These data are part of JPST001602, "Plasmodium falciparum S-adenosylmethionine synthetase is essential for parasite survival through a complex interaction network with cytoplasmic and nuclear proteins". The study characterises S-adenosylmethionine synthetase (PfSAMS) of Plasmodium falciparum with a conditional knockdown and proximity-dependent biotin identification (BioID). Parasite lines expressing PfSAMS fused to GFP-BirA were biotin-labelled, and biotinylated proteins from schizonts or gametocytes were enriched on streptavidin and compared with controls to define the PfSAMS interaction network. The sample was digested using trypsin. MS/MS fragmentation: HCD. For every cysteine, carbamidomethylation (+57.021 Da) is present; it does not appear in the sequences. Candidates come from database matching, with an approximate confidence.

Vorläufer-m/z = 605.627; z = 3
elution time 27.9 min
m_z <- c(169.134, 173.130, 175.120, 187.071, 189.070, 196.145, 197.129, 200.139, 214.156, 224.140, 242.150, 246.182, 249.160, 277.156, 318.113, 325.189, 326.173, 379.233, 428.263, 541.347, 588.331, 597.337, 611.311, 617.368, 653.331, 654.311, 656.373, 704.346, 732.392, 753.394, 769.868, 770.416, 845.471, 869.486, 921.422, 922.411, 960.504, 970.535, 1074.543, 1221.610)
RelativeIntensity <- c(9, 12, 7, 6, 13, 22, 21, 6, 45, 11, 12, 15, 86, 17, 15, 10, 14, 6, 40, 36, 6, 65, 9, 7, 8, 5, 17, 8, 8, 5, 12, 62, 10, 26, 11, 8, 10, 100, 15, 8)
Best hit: YIMGEFNDLDNKEVK
Confidence in the match: near certain
Close rivals: none
Chemical formula: C80H123N19O27S | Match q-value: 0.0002 | Stretches of unproven order: Y1-I2, G4-E5, N11-E13, V14-K15
Fragment annotation: 246.18 -> y(2); 249.16 -> a(2); 277.16 -> b(2); 318.11 -> int. MGE; 611.31 -> y(10)^2; 617.37 -> y(5); 704.35 -> y(12)^2; 732.39 -> y(6); 769.87 -> y(13)^2; 845.47 -> y(7); 960.50 -> y(8); 1074.54 -> y(9); 1221.61 -> y(10)